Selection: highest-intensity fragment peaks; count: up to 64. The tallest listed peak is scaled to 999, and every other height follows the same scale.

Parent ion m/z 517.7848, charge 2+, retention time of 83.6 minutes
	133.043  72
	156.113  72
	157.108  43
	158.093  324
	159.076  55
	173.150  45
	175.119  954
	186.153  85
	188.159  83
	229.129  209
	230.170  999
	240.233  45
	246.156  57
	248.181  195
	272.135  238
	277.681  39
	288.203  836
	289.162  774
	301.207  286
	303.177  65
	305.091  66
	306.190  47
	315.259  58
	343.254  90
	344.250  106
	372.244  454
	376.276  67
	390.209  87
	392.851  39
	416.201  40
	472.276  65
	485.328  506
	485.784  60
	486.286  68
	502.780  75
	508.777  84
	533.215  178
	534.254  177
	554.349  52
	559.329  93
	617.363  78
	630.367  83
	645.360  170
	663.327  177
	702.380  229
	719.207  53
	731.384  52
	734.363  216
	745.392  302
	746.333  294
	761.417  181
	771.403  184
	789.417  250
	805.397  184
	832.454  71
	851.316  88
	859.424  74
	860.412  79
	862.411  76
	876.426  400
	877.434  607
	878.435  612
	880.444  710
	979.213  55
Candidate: [+229.1629]-AALC[+57.0215]GSAR (prob. 99%)
PTMs: a TMT 6/10/11-plex tag on the N-terminus and carbamidomethylation on C4
Monoisotopic mass: 1033.5542 Da
Share of listed intensity explained: 45%
Bonds covered: 7 of 7
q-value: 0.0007
Protein's organism: Homo sapiens
Observed mass: 1033.555 Da
What each peak is: 133.043 imm. C(cam), 157.108 y1-H2O, 158.093 y1-NH3, 175.119 y1, 229.129 y2-NH3, 230.170 whole tag, 246.156 y2, 301.207 b1, 305.091 internal-C[+57.0215]GS, 344.250 a2, 372.244 b2, 390.209 y4, 485.328 b3, 508.777 precursor-H2O++, 533.215 y5-NH3, 617.363 a4, 645.360 b4, 663.327 y6, 702.380 b5, 734.363 y7, 761.417 a6, 771.403 b6-H2O, 789.417 b6

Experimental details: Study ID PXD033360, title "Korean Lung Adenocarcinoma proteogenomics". The sample material stems from Homo sapiens. The sample: material: lung tissue; clinical group: never-smoker lung adenocarcinoma without EGFR or ALK alteration; extract: tryptic peptides, high-pH reversed-phase fraction, global proteome; fraction: 20. The protease here was trypsin. Spectra were acquired by HCD fragmentation; the instrument was Q Exactive.